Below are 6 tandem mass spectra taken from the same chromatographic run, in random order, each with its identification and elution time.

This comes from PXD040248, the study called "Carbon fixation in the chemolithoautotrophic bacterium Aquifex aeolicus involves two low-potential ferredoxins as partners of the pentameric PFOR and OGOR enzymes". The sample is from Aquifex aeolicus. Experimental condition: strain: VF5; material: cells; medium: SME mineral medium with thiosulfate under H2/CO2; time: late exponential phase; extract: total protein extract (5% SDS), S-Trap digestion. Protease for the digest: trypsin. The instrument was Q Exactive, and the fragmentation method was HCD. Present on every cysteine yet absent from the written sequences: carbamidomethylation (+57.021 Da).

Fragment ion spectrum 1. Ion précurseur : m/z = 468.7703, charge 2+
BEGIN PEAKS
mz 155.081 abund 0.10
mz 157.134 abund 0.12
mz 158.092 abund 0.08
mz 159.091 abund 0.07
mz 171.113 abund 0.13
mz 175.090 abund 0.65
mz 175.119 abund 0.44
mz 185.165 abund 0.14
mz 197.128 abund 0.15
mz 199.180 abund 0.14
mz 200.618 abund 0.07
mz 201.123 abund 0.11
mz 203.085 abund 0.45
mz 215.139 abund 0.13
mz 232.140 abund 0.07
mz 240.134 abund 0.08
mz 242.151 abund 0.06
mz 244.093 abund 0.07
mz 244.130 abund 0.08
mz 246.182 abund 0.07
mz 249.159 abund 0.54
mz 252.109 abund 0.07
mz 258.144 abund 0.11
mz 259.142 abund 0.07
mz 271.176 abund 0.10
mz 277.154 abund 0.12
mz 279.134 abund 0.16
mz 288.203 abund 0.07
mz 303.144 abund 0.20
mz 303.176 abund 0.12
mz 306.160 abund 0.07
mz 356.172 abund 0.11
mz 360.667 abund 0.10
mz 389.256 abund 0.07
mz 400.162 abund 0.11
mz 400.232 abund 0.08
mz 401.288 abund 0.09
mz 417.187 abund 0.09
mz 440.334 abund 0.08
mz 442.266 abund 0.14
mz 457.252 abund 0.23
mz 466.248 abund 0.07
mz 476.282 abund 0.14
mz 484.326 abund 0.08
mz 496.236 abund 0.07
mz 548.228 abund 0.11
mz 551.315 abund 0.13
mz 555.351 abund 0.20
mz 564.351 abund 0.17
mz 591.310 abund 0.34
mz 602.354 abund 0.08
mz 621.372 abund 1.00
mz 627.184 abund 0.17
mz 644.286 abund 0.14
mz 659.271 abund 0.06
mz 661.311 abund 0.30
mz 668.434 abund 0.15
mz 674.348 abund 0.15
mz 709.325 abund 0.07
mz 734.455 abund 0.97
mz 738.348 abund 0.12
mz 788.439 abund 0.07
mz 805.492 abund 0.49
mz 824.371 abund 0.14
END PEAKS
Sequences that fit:
* MALGYILR, probability 0.99
Annotated peaks: y1-NH3 = 158.09 | internal LG = 171.11 | a2 = 175.09 | y1 = 175.12 | b2 = 203.09 | internal ALG = 242.15 | internal YI-CO = 249.16 | y2-NH3 = 271.18 | internal YI = 277.15 | y2 = 288.20 | y3 = 401.29 | y4 = 564.35 | y5 = 621.37 | y6 = 734.46 | y7 = 805.49
Likely co-fragmented peptide: KDVVILM(+15.99)DSLTR, 3+, precursor 469.26. Ions: b2 = 244.13 | b4 = 442.27 | y4 = 476.28 | b5 = 555.35 | y5 = 591.31 | b6 = 668.43 | y6 = 738.35
Recorded at 107.0 min

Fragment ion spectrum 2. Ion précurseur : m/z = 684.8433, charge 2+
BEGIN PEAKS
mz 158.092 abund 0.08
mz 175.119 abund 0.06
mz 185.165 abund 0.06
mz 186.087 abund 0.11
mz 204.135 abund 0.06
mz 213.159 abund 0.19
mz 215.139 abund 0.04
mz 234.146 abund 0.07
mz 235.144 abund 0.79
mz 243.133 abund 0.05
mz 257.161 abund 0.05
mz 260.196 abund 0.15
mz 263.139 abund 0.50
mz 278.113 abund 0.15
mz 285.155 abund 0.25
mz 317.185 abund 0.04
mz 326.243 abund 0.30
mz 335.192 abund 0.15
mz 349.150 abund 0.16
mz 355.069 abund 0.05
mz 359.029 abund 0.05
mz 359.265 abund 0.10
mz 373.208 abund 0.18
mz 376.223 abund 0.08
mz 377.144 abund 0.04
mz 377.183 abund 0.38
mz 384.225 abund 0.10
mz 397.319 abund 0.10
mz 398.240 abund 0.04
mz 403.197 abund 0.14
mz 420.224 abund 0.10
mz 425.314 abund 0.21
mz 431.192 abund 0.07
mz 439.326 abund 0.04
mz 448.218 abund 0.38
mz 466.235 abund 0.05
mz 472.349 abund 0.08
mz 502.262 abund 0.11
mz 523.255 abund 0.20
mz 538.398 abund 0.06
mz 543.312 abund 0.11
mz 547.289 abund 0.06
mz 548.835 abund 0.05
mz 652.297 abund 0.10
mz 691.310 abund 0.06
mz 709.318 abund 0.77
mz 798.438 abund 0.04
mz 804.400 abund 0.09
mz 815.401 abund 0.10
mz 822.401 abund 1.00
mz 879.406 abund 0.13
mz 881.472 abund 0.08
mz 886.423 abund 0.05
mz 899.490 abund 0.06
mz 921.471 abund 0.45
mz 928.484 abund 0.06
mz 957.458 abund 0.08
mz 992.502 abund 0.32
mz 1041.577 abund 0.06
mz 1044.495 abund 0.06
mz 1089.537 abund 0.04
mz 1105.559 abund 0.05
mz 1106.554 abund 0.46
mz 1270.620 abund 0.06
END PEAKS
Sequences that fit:
* VYNAVLGEGMTSK, probability 0.99
Annotated peaks: internal NA-CO = 158.09 | internal VL-CO = 185.17 | internal NA = 186.09 | internal VL = 213.16 | y2 = 234.15 | a2 = 235.14 | b2 = 263.14 | internal YN = 278.11 | internal NAV = 285.16 | y3-H2O = 317.19 | y3 = 335.19 | internal YNA = 349.15 | b3 = 377.18 | internal NAVL = 398.24 | y8-NH3^2 = 403.20 | a4 = 420.22 | b4-NH3 = 431.19 | b4 = 448.22 | y4 = 466.24 | y5 = 523.26 | b5 = 547.29 | y6 = 652.30 | y7-H2O = 691.31 | y7 = 709.32 | y8-H2O = 804.40 | y8 = 822.40 | b9-NH3 = 886.42 | y9 = 921.47 | y10 = 992.50 | y11-NH3 = 1089.54 | y11 = 1106.55
Recorded at 75.7 min

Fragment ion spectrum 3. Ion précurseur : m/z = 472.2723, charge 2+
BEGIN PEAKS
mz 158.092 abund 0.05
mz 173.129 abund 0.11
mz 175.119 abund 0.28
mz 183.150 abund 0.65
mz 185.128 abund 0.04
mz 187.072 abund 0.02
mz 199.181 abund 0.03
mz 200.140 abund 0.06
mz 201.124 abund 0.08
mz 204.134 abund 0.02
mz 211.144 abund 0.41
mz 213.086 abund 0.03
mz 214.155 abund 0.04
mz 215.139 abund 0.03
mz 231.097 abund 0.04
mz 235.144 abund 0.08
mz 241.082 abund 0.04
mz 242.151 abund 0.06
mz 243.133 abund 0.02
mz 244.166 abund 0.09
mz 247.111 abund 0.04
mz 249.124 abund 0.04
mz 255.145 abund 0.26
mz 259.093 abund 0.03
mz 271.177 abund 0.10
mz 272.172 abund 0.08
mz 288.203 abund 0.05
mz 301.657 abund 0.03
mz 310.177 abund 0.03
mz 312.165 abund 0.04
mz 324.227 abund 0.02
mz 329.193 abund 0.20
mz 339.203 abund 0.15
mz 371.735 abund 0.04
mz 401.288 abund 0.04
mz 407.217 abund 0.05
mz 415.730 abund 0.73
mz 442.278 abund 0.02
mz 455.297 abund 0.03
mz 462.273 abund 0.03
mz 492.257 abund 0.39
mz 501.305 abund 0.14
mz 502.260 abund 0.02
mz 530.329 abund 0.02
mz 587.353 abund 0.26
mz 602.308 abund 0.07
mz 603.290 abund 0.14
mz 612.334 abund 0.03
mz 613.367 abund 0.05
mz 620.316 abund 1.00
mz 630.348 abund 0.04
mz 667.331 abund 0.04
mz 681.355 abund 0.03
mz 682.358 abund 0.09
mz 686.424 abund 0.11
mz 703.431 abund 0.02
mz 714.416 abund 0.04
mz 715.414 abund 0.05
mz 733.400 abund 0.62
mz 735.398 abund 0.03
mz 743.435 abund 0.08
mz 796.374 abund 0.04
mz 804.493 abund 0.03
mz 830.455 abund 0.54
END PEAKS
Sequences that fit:
* IPIQYPGR, probability 0.95
* IPIQYGPR, probability 0.05
These differ by one swap of neighbours.
Annotated peaks for the first candidate: y1-NH3 = 158.09 | y1 = 175.12 | a2 = 183.15 | b2 = 211.14 | internal IQ-CO = 214.16 | internal IQ = 242.15 | y3-NH3 = 312.17 | b3 = 324.23 | y3 = 329.19 | internal PIQ = 339.20 | y7-NH3^2 = 407.22 | y7^2 = 415.73 | y4 = 492.26 | y5-NH3 = 603.29 | y5 = 620.32 | y6 = 733.40 | y7 = 830.46
Recorded at 62.8 min

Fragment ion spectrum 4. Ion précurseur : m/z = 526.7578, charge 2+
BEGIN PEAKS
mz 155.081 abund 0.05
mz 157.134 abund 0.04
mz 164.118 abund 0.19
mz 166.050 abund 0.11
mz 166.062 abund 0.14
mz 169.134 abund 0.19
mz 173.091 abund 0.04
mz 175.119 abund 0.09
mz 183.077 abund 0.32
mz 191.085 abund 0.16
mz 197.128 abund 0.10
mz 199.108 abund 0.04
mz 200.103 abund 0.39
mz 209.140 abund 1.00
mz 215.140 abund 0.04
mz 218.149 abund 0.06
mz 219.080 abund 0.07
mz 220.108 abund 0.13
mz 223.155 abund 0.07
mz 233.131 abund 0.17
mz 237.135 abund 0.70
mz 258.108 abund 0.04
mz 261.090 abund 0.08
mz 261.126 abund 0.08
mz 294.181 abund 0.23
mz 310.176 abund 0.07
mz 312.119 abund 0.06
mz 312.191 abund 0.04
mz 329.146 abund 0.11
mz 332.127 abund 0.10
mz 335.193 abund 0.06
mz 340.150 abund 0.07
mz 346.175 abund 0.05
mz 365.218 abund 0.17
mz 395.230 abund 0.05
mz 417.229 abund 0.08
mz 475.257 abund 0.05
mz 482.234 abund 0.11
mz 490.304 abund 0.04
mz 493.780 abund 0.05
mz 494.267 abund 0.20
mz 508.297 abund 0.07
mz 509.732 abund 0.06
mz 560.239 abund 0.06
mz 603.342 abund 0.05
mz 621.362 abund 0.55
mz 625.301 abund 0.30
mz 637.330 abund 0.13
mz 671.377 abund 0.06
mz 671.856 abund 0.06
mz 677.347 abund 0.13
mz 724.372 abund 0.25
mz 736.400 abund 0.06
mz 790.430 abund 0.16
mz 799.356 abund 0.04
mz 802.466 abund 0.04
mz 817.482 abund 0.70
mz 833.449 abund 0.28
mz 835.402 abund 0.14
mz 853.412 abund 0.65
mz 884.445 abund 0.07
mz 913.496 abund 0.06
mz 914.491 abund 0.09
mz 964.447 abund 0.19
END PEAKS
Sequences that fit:
* AQEVMEAFK, probability 0.99
Annotated peaks: b2-NH3 = 183.08 | b2 = 200.10 | y2 = 294.18 | b3-NH3 = 312.12 | b3 = 329.15 | internal MEA = 332.13 | y3 = 365.22 | y8-H2O^2 = 482.23 | y5 = 625.30 | y6 = 724.37 | y7-H2O = 835.40 | y7 = 853.41 | y8-NH3 = 964.45
Recorded at 64.0 min

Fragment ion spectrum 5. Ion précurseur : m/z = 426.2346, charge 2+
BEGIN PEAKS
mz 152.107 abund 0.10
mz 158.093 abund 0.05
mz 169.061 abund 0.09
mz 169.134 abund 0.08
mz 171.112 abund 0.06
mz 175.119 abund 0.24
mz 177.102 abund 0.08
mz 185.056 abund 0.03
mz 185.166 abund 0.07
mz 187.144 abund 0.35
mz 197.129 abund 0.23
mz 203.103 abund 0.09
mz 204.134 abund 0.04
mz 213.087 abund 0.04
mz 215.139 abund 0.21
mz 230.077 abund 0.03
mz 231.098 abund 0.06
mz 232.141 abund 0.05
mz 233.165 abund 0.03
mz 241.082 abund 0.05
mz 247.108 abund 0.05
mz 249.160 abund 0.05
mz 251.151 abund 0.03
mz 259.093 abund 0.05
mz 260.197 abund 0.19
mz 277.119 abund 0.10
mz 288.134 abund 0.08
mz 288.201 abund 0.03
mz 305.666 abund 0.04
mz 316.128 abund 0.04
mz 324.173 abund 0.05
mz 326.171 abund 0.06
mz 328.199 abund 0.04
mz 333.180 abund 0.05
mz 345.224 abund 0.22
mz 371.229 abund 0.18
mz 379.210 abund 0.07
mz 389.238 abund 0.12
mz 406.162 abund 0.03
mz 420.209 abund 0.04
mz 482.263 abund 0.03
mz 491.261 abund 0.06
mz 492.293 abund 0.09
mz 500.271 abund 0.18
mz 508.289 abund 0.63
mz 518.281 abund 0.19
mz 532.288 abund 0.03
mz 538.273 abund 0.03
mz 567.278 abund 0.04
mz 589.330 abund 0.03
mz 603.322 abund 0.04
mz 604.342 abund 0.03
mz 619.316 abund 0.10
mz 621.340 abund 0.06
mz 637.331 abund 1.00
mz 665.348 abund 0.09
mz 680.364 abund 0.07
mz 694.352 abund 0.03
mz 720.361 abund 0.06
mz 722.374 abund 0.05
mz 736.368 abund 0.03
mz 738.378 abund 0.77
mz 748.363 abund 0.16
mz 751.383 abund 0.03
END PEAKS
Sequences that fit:
* LTEYGLR, probability 0.99
Annotated peaks: y1-NH3 = 158.09 | internal GL = 171.11 | y1 = 175.12 | a2 = 187.14 | b2-H2O = 197.13 | internal TE-CO = 203.10 | internal TE-H2O = 213.09 | b2 = 215.14 | internal TE = 231.10 | y2 = 288.20 | b3-H2O = 326.17 | y3-NH3 = 328.20 | y3 = 345.22 | y4-NH3 = 491.26 | y4 = 508.29 | y5-H2O = 619.32 | y5 = 637.33 | y6-H2O = 720.36 | y6 = 738.38
Recorded at 50.1 min

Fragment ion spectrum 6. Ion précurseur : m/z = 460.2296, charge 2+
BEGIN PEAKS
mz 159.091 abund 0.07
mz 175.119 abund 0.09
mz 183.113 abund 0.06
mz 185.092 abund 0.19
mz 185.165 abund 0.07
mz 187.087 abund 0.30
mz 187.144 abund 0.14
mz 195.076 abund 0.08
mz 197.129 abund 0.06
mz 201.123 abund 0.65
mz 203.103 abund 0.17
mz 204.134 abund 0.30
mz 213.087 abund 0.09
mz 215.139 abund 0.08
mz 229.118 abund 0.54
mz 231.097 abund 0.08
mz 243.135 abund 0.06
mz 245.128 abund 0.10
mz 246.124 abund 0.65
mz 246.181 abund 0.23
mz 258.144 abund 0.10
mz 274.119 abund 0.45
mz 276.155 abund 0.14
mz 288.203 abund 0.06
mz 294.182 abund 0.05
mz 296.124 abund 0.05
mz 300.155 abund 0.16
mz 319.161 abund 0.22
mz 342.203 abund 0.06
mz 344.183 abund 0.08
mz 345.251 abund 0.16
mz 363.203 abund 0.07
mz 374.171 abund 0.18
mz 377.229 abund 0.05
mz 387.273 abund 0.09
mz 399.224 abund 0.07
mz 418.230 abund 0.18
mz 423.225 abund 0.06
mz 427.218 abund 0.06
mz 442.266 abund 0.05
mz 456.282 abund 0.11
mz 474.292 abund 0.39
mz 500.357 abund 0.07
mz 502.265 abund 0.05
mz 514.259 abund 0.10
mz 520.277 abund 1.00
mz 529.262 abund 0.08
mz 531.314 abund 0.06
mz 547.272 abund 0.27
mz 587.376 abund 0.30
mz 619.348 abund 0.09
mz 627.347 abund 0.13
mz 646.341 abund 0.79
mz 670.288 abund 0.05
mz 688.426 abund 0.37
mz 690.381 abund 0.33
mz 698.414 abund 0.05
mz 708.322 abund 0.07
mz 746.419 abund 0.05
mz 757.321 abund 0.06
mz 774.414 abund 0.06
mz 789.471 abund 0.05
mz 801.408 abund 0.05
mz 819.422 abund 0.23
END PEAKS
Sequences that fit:
* SWVEVDGK, probability 0.99
Annotated peaks: Imm-W = 159.09 | y2 = 204.13 | a2 = 246.12 | b2 = 274.12 | y3 = 319.16 | y4 = 418.23 | y5-H2O = 529.26 | y5 = 547.27 | y6 = 646.34
Likely co-fragmented peptide: ELGVPFEK, 2+, precursor 459.75. Ions: b2 = 243.14 | y2 = 276.16 | b3 = 300.16 | b4 = 399.22 | y3 = 423.23 | y4 = 520.28 | y5 = 619.35
Recorded at 57.0 min